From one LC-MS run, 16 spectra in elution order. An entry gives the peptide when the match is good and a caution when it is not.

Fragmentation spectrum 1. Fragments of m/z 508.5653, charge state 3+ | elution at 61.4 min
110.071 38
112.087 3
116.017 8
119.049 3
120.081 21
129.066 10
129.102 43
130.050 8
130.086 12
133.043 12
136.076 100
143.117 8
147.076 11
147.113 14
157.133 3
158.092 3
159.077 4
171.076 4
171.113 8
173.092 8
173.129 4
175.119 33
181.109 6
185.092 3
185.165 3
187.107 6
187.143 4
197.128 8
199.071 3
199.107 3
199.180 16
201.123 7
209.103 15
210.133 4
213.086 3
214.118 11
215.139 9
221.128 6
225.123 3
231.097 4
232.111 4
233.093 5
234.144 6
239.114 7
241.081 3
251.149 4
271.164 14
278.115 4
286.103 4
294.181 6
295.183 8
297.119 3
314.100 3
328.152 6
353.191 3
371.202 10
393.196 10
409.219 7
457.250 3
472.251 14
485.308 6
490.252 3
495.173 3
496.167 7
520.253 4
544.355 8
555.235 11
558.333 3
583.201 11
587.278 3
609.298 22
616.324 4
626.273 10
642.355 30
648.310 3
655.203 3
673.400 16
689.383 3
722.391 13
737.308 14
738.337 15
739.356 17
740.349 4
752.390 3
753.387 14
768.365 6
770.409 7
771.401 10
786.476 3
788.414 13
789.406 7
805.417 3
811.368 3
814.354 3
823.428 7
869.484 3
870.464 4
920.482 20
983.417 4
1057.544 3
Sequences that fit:
#1 YN(+0.98)TDC(+57.02)VQGLTHSK | 0.85
Formula: C63H98N18O24S
Precursor mass error: +1.2 ppm
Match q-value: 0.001
Species: Mus musculus
Matched peaks:
- imm. Y, 136.076
- y1-H2O, 129.102
- imm. H, 110.071
- y6, 642.355
- y1, 147.113
- y7-NH3, 753.387
- y4, 472.251
- y1-NH3, 130.086
- imm. C(cam), 133.043
- y3, 371.202
- y7, 770.409
- int(GLTH), 409.219
- y2, 234.144
- b5, 655.203
- y3-H2O, 353.191
- b4, 495.173
- y8, 869.484

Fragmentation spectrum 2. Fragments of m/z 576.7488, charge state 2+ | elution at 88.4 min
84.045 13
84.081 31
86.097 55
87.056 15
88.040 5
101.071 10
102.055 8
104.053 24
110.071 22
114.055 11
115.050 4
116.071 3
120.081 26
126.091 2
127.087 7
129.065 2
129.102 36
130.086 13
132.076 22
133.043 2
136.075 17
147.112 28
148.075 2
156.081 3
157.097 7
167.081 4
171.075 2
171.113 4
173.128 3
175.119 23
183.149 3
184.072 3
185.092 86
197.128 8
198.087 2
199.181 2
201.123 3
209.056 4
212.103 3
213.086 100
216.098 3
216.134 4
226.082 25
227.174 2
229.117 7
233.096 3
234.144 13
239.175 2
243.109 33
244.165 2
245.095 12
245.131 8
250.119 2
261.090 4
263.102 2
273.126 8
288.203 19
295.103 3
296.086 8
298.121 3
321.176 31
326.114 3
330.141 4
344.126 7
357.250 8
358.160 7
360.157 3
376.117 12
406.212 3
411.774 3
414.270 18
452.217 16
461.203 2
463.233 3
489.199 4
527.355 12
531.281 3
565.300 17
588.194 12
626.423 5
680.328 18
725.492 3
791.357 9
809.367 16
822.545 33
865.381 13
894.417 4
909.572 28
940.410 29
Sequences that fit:
#1 TE(-18.01)MEDLMSSK | 0.45
#2 T(-18.01)EMEDLMSSK | 0.40
Species: Mus musculus
Matched peaks for the leading candidate:
- b2, 213.086
- a2, 185.092
- imm. L/I, 86.097
- y1-H2O, 129.102
- imm. K-NH3, 84.081
- y3, 321.176
- y8, 940.410
- y1, 147.112
- imm. M, 104.053
- y6, 680.328
- y5, 565.300
- y7, 809.367
- y4, 452.217
- y1-NH3, 130.086
- y2, 234.144
- imm. E-H2O, 84.045
- int(MED), 376.117
- b5, 588.194
- y7-H2O, 791.357
- int(LM), 245.131
- imm. E, 102.055
- b3, 344.126
- int(EDL), 358.160
- int(DL), 229.117
- imm. D, 88.040
- int(ME), 261.090
- int(MEDL), 489.199
- y2-H2O, 216.134
- int(DL-CO), 201.123
- b3-H2O, 326.114
- int(ME-CO), 233.096
- int(DLM), 360.157

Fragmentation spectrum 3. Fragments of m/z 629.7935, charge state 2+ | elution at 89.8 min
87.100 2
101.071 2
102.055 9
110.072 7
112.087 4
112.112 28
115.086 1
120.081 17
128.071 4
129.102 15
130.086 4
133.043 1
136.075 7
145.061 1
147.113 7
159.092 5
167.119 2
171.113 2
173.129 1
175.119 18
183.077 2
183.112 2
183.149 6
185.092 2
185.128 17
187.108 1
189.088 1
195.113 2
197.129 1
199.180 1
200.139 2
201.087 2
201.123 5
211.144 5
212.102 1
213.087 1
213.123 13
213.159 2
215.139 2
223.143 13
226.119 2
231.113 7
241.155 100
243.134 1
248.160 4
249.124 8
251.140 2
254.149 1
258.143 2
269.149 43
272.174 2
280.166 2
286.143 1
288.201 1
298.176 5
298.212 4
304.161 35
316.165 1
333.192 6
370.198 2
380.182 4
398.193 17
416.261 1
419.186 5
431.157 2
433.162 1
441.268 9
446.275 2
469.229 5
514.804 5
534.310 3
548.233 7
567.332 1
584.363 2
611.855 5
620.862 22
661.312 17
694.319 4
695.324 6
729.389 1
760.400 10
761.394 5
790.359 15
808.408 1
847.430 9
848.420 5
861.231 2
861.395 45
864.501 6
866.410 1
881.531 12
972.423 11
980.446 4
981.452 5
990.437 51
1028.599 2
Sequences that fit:
#1 (+26.02)-ELEAELEDER | 0.85
Precursor mass error: -0.0 ppm
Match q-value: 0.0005
Species: Mus musculus
Matched peaks:
- a2, 241.155
- y8, 990.437
- y7, 861.395
- b2, 269.149
- y2, 304.161
- y1, 175.119
- y5, 661.312
- b3, 398.193
- y6, 790.359
- y8-H2O, 972.423
- imm. E, 102.055
- y4, 548.233
- b4, 469.229
- y3, 419.186
- b3-H2O, 380.182
- a1, 128.071
- imm. R-NH3, 112.087
- b2-H2O, 251.140
- int(LE-CO), 215.139
- int(EA), 201.087
- int(EA-H2O), 183.077
- a3, 370.198
- int(LE), 243.134

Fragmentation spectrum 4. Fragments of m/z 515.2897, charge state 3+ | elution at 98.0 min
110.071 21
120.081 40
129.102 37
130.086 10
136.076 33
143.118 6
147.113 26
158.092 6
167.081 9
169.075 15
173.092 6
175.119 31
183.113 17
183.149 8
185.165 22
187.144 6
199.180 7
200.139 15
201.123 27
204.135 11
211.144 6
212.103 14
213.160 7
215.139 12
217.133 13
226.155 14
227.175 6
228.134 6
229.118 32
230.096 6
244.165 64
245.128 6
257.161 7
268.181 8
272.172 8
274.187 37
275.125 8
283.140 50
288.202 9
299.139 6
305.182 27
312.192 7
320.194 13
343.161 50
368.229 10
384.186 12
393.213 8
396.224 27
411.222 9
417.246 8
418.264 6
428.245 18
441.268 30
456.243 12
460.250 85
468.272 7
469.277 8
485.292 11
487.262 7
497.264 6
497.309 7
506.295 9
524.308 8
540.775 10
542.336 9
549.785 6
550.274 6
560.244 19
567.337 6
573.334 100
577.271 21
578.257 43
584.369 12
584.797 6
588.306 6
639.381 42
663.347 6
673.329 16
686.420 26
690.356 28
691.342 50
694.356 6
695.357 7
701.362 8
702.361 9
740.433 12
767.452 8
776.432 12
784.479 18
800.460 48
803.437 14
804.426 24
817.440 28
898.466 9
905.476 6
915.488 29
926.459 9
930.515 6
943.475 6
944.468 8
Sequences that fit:
#1 Q(+0.98)RYEILTPNAIPK | 0.99
Formula: C70H114N18O21
Precursor mass error: +4.3 ppm
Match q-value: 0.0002
Matched peaks:
- y2, 244.165
- int(PNA), 283.140
- b5, 691.342
- b4, 578.257
- y6, 639.381
- y1-H2O, 129.102
- imm. Y, 136.076
- int(PNAI), 396.224
- y1, 147.113
- b6, 804.426
- b4-H2O, 560.244
- b5-H2O, 673.329
- y2-H2O, 226.155
- y6^2+, 320.194
- y7, 740.433
- a6, 776.432
- int(TPNA), 384.186
- y1-NH3, 130.086
- y5, 542.336
- int(LTP), 312.192
- b9-H2O^2+, 549.785
- a5, 663.347
- b9-NH3^2+, 550.274
- b7, 905.476

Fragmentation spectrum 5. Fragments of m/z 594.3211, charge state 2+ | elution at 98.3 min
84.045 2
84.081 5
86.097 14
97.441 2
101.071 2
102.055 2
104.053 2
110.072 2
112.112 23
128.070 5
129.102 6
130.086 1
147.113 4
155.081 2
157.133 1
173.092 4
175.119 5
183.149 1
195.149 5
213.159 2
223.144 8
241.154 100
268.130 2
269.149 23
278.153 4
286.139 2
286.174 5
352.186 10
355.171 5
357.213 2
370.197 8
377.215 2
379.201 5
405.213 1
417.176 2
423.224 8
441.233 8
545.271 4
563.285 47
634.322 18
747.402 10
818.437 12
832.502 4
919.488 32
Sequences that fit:
#1 (+26.02)-EITALAPSTMK | 0.90
Precursor mass error: +0.7 ppm
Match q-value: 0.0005
Matched peaks:
- a2, 241.154
- y5, 563.285
- y9, 919.488
- b2, 269.149
- y6, 634.322
- imm. L/I, 86.097
- y8, 818.437
- b3-H2O, 352.186
- y7, 747.402
- b4, 441.233
- b3, 370.197
- b4-H2O, 423.224
- y1-H2O, 129.102
- imm. K-NH3, 84.081
- a1, 128.070
- int(ITA), 286.174
- y3, 379.201
- y5-H2O, 545.271
- y2, 278.153
- y1, 147.113
- int(TA), 173.092
- int(PST-H2O), 268.130
- int(PST), 286.139
- int(PSTM), 417.176
- imm. E, 102.055
- imm. E-H2O, 84.045
- int(TA-H2O), 155.081
- imm. M, 104.053
- int(TALA), 357.213
- y1-NH3, 130.086

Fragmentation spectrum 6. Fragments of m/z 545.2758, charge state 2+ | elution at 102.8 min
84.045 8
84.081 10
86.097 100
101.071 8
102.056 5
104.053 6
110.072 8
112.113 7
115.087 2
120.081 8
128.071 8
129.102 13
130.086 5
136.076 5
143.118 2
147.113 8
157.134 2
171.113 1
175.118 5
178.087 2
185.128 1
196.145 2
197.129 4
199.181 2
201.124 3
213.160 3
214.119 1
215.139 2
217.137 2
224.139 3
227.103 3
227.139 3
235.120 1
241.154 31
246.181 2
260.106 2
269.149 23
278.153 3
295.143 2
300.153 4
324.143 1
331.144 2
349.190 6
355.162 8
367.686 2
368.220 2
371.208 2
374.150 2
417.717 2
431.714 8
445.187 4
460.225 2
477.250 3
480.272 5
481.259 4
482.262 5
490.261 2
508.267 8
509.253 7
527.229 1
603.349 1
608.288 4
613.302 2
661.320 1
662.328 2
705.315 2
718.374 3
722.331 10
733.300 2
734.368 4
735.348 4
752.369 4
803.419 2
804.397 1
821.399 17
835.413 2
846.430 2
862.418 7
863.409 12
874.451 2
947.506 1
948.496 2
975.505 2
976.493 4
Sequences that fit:
#1 (+26.02)-LEVNMQAMK | 0.85
Precursor mass error: +1.1 ppm
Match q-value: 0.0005
Species: Mus musculus
Matched peaks:
- imm. L/I, 86.097
- a2, 241.154
- b2, 269.149
- y7, 821.399
- y1-H2O, 129.102
- imm. K-NH3, 84.081
- y6, 722.331
- y1, 147.113
- imm. Q, 101.071
- imm. E-H2O, 84.045
- a1, 112.113
- imm. M, 104.053
- y3, 349.190
- y1-NH3, 130.086
- b4, 482.262
- imm. E, 102.056
- y5, 608.288
- int(NMQA), 445.187
- y4, 477.250
- y2, 278.153
- int(NMQ), 374.150
- int(MQ), 260.106
- b3, 368.220
- int(MQA), 331.144
- b5, 613.302
- y4-NH3, 460.225
- int(VN), 214.119

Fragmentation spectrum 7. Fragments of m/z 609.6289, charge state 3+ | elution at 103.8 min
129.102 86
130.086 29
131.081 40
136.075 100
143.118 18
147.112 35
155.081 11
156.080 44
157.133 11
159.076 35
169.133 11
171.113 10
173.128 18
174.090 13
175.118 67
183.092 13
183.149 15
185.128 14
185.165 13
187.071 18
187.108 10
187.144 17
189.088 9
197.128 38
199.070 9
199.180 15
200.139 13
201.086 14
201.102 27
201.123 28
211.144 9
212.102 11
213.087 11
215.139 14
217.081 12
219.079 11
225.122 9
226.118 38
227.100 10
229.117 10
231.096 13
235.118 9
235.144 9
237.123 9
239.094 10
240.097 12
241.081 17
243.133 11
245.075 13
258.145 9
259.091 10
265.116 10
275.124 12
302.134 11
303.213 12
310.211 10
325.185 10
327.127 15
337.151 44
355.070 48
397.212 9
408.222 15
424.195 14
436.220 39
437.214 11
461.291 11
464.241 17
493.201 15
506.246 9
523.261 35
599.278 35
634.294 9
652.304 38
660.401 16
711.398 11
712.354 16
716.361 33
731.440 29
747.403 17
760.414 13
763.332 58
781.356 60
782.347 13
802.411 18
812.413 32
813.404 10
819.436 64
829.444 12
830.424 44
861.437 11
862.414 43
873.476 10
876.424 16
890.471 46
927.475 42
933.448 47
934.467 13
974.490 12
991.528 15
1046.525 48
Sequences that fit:
#1 HSQAVEELADQLEQ(+0.98)TK | 0.85
#2 HSQAVEELADQ(+0.98)LEQTK | 0.10
Formula: C76H123N21O31
Precursor mass error: -2.5 ppm
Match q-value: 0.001
Species: Mus musculus
Matched peaks for the leading candidate:
- y1-H2O, 129.102
- b7, 781.356
- b7-H2O, 763.332
- y9, 1046.525
- y8, 933.448
- y7, 862.414
- b6, 652.304
- y1, 147.112
- b5, 523.261
- y1-NH3, 130.086
- b8-H2O, 876.424
- b4, 424.195
- b6-H2O, 634.294
- y4, 506.246

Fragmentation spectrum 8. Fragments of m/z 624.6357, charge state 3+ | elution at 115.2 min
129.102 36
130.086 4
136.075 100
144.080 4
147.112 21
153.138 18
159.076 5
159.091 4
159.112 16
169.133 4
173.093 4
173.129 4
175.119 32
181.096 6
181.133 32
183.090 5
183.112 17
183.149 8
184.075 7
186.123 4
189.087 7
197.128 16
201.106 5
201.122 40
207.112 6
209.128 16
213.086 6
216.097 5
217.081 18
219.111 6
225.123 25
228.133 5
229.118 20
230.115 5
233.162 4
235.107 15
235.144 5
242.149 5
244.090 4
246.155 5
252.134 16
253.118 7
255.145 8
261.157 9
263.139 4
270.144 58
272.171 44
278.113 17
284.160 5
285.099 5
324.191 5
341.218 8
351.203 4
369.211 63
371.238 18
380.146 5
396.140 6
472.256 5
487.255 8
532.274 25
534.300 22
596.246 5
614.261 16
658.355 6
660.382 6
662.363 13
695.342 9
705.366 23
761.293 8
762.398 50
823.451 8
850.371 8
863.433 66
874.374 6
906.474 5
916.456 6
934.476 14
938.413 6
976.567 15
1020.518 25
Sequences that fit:
#1 (+42.01)-INVYYNEATGGNYVPR | 0.80
Matched peaks:
- imm. Y, 136.075
- y8, 863.433
- b3, 369.211
- b2, 270.144
- y2, 272.171
- y1, 175.119
- b4, 532.274
- y6, 705.366
- y4, 534.300
- y3, 371.238
- int(YN), 278.113
- int(VP), 197.128
- b2-H2O, 252.134
- y9, 934.476
- b5, 695.342
- a3, 341.218
- y2-NH3, 255.145
- b2-NH3, 253.118
- b7, 938.413
- y9-H2O, 916.456
- a2, 242.149
- int(TG), 159.076
- int(VY-CO), 235.144
- int(TGG), 216.097
- int(NE), 244.090
- b3-H2O, 351.203
- int(VY), 263.139
- y3^2+, 186.123
- int(AT), 173.093
- int(VP-CO), 169.133

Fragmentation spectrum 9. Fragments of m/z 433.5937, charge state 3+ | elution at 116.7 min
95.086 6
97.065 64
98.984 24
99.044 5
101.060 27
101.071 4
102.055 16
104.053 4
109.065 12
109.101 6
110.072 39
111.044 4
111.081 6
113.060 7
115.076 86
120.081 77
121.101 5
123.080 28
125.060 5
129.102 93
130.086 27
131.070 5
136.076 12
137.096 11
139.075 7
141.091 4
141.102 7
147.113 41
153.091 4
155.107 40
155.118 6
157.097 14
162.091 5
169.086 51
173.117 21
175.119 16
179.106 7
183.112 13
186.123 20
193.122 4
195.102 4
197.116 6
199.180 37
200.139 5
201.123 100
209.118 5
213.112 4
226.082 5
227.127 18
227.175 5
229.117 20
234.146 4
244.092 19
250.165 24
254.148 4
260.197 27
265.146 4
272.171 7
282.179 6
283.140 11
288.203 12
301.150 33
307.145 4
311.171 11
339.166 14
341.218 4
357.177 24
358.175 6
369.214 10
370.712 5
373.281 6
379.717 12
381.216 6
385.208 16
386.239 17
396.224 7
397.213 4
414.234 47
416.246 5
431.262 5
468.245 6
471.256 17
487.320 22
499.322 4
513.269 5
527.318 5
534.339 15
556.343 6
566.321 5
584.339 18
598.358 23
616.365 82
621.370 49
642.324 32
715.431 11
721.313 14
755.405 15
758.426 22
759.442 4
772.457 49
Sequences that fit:
#1 GKDLIGVQ(+0.98)NLLK | 0.95
Formula: C58H103N15O18
Precursor mass error: -1.0 ppm
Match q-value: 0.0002
Species: Mus musculus
Matched peaks:
- y1-H2O, 129.102
- y5, 616.365
- y7, 772.457
- y11^2+, 621.370
- b4, 414.234
- y1, 147.113
- b3, 301.150
- y2, 260.197
- y1-NH3, 130.086
- int(Q(+0.98)NL), 357.177
- y4, 487.320
- b2, 186.123
- b6, 584.339
- a4, 386.239
- b3-H2O, 283.140
- y6, 715.431
- b4-H2O, 396.224
- a6, 556.343
- y3, 373.281
- b5, 527.318
- int(NLL), 341.218
- a5, 499.322

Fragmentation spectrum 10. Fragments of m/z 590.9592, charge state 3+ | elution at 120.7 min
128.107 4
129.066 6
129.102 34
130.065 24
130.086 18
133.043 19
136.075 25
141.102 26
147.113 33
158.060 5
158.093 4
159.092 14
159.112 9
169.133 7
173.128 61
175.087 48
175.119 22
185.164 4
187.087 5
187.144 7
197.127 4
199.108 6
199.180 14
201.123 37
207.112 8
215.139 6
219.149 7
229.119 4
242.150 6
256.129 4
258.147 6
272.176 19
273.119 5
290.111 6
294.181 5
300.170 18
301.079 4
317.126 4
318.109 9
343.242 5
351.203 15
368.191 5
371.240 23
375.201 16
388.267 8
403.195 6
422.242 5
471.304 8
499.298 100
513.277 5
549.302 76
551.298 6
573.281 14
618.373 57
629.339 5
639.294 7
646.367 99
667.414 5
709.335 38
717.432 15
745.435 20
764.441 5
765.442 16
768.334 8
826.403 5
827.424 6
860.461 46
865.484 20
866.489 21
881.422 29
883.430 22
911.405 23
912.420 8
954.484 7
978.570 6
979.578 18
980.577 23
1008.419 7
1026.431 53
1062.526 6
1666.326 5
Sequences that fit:
#1 RTIQFVDW(+15.99)C(+57.02)PTGFK | 0.90
Formula: C81H119N21O22S
Precursor mass error: -0.1 ppm
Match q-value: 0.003
Matched peaks:
- b4, 499.298
- b5, 646.367
- y5, 549.302
- a5, 618.373
- y8, 1026.431
- b7, 860.461
- y6, 709.335
- y1-H2O, 129.102
- y1, 147.113
- y7, 911.405
- b3, 371.240
- b6, 745.435
- imm. C(cam), 133.043
- y1-NH3, 130.086
- int(QFV), 375.201
- y3, 351.203
- imm. W, 159.092
- int(DW(+15.99)), 318.109
- a4, 471.304
- y8-H2O, 1008.419
- int(TI-CO), 187.144
- int(PT), 199.108
- int(TI), 215.139
- int(DW(+15.99)-CO), 290.111
- b8, 1062.526
- int(PTGF), 403.195
- int(IQ), 242.150
- y2, 294.181
- b5-NH3, 629.339
- a3, 343.242
- int(PTG), 256.129
- int(TI-H2O), 197.127

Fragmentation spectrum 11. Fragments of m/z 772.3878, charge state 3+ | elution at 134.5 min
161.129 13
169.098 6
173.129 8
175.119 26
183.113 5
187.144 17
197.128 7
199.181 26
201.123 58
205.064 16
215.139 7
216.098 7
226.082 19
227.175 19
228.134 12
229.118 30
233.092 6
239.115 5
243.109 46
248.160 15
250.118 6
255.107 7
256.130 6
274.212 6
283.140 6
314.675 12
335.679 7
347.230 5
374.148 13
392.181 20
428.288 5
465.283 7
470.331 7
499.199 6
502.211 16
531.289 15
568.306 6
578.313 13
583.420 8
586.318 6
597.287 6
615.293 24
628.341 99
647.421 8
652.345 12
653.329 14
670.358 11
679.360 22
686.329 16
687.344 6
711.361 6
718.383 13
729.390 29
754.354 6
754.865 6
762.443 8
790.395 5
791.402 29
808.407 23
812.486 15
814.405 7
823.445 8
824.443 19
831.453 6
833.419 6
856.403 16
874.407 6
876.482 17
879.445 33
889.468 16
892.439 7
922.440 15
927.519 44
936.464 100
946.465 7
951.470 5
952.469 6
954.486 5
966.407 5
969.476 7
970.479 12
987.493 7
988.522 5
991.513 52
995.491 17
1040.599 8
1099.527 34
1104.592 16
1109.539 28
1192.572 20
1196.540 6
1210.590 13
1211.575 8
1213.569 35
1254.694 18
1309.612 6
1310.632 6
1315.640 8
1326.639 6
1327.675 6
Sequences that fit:
#1 KDLFANTVLSGGSTMYPGIADR selected as M+2 | 0.80
Matched peaks:
- y6, 628.341
- y7, 791.402
- y1, 175.119
- b8, 889.468
- y8, 922.440
- y5, 531.289
- y19-NH3^2+, 970.479
- y6^2+, 314.675
- b14-H2O^2+, 687.344
- b7, 790.395

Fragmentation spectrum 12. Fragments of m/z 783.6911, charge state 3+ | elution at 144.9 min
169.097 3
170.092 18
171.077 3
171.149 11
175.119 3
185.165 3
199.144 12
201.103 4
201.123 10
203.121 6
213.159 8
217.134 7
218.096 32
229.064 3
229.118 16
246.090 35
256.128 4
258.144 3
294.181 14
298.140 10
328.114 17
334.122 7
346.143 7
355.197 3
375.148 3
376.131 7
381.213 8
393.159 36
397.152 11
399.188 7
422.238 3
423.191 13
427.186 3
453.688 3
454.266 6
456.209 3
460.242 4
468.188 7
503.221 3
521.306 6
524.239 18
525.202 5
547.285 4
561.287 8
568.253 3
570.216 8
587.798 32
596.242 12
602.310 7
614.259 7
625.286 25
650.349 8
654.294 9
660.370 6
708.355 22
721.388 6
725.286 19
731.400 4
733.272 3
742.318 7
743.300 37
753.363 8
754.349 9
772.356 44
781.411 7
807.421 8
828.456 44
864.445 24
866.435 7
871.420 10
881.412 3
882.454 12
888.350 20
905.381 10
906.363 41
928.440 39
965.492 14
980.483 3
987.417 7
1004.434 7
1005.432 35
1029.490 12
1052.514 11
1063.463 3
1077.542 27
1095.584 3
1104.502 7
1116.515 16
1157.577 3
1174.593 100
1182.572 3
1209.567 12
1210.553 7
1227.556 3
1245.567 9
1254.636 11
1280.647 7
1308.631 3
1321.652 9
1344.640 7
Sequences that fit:
#1 (+42.01)-WGEAGAEYVVESTGVFTTM(+15.99)EK | 0.85
Formula: C104H153N23O37S
Precursor mass error: -0.2 ppm
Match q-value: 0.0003
Matched peaks:
- y6, 772.356
- b8, 906.363
- y8, 928.440
- b7, 743.300
- b9, 1005.432
- y5, 625.286
- y8-CH4SO, 864.445
- y6-CH4SO, 708.355
- b8-H2O, 888.350
- b7-H2O, 725.286
- y4, 524.239
- y10, 1116.515
- y9-CH4SO, 965.492
- y3, 423.191
- b6-H2O, 596.242
- y9, 1029.490
- b3-H2O, 397.152
- y7, 871.420
- y11, 1245.567
- y6-H2O, 754.349
- y5-CH4SO, 561.287
- y7-CH4SO, 807.421
- y12, 1344.640
- b9-H2O, 987.417
- b4-H2O, 468.188
- b10, 1104.502
- b6, 614.259
- a1, 201.103
- y4-CH4SO, 460.242
- y2-H2O, 258.144
- y8-NH3^2+, 456.209
- y11-H2O, 1227.556

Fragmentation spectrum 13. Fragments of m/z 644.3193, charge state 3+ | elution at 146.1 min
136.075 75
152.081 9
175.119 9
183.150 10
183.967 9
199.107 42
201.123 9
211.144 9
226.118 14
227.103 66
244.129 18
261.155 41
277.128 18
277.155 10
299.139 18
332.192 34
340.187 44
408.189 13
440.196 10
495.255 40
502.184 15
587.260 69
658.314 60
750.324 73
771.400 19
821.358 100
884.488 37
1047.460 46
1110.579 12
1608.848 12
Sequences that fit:
#1 (+42.01)-HPYFYAPELLYYANK | 0.75
Matched peaks:
- b6, 821.358
- imm. Y, 136.075
- b5, 750.324
- b4, 587.260
- int(PE), 227.103
- y5, 658.314
- b8, 1047.460
- int(PEL), 340.187
- int(PE-CO), 199.107
- y2, 261.155
- y4, 495.255
- y7, 884.488
- y3, 332.192
- y6, 771.400
- y2-NH3, 244.129
- b2, 277.128
- int(PYF), 408.189
- y9, 1110.579
- b3, 440.196
- int(LY), 277.155
- a1, 152.081

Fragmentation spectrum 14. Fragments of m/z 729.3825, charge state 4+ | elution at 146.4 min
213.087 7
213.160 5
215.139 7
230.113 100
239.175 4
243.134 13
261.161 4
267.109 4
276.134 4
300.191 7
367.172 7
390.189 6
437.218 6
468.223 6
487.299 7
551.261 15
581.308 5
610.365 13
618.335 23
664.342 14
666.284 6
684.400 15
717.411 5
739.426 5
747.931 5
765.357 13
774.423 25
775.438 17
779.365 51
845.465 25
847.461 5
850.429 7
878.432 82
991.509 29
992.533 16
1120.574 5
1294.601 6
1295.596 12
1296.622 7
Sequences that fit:
#1 LGEHNIN(+0.98)VLEGNEQFIDAANIIKHPK | 0.90
Formula: C129H204N36O41
Precursor mass error: +0.8 ppm
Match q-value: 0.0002
Species: Mus musculus
Matched peaks:
- b8, 878.432
- b7, 779.365
- b9, 991.509
- b5, 551.261
- b6, 664.342
- y11^2+, 610.365
- b4, 437.218
- b7^2+, 390.189
- b10, 1120.574
- y13^2+, 747.931
- y13-NH3^2+, 739.426
- b5^2+, 276.134

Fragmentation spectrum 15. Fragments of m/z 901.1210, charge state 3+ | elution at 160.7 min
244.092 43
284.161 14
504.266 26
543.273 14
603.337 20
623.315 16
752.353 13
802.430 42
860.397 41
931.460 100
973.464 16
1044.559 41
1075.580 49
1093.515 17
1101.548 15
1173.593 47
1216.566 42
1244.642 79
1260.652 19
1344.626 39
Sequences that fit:
#1 KLDGETTDLQDQIAELQ(+0.98)AQVDELK | 0.98
Formula: C114H189N29O46
Precursor mass error: +2.6 ppm
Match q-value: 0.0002
Species: Mus musculus
Matched peaks:
- y8, 931.460
- y11, 1244.642
- y10, 1173.593
- int(QD), 244.092
- b11, 1216.566
- y7, 802.430
- y9, 1044.559
- b8, 860.397
- b12, 1344.626
- y4, 504.266
- y5, 603.337
- b10, 1101.548
- b5, 543.273

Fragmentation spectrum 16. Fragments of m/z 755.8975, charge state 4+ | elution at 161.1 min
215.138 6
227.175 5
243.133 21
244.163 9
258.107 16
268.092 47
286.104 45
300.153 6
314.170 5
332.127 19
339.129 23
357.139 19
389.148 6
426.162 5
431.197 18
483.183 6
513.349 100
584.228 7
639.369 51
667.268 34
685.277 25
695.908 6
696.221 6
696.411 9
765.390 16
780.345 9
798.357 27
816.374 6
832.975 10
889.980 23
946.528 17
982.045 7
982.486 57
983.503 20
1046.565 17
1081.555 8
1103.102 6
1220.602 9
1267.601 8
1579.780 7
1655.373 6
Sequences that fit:
#1 (+26.02)-DGSASGTTLLEALDC(+57.02)ILPPTRPTDKPLR | 0.40
Matched peaks:
- y4, 513.349
- y11^2+, 639.369
- b3-H2O, 268.092
- b3, 286.104
- b9-H2O, 798.357
- b8-H2O, 685.277
- b4-H2O, 339.129
- y15^2+, 889.980
- int(LE), 243.133
- b4, 357.139
- y16^2+, 946.528
- y18^2+, 1046.565
- a3, 258.107
- y12^2+ isotope, 696.411
- b7-H2O, 584.228
- y17^2+, 982.045
- int(ALD), 300.153
- b9, 816.374
- y19^2+, 1103.102
- int(LDC(+57.02)), 389.148
- y12^2+, 695.908
- int(TL), 215.138
- b6-H2O, 483.183
- b5-H2O, 426.162
- int(LEA), 314.170
- int(LL), 227.175

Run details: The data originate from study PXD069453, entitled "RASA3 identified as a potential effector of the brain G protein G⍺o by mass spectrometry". Sample organism: Mus musculus. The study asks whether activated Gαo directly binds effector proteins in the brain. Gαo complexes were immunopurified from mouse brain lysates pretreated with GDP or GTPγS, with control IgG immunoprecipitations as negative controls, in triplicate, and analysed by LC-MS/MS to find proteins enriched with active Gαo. Experimental condition: material: whole brain lysate immunoprecipitate; treatment: anti-Gαo IP, GTPγS; dose: 100 µM nucleotide; extract: gel plug in-gel tryptic digest. The sample was digested using trypsin. Spectrometer: Q Exactive Plus.